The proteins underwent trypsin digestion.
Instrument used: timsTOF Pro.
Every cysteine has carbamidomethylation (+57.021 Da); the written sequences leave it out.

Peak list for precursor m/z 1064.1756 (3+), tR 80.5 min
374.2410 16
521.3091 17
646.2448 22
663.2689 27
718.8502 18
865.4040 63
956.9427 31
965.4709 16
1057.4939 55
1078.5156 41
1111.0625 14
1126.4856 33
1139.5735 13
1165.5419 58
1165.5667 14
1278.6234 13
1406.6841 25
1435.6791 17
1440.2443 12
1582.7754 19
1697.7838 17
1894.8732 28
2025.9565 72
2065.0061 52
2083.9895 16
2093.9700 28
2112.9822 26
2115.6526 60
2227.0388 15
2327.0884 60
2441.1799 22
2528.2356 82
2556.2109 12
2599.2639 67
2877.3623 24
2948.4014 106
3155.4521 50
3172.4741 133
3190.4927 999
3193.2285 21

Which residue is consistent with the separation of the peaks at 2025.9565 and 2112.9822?
With a residue mass of 87.0320, serine (S) matches the gap of 87.0257.

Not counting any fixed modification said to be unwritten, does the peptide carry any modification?
No, none.

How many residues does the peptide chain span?
A total of 28 residues.

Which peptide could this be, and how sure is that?
NQADYASYGRPVIFDSQLSNVDNDFNLK
Confidence: secure, 99%
Next best: none

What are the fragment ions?
y3 (374.24); y4 (521.31); y7 (865.40); y9 (1078.52); y10 (1165.54); y11 (1278.62); y12 (1406.68); y18 (2065.01); y19++ (1111.06); y20++ (1139.57); y22 (2528.24); y23 (2599.26); y25 (2877.36); y26 (2948.40); b6 (663.27); b10 (1126.49); b13 (1435.68); b14 (1582.78); b15 (1697.78); b17++ (956.94); b18 (2025.96); b19 (2112.98); b20 (2227.04); b6-NH3 (646.24); b17-H2O (1894.87); precursor (3190.49)

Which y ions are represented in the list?
y3, y4, y7, y9, y10, y11, y12, y18, y19, y20, y22, y23, y25 and y26.

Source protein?
Complement component 1, q subcomponent, A chain (A0A8C2Q5J4, Cyprinus carpio), residues 123 to 150; the same sequence is also encoded elsewhere (other genes: 1).

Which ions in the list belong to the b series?
b6, b10, b13, b14, b15, b17, b18, b19 and b20.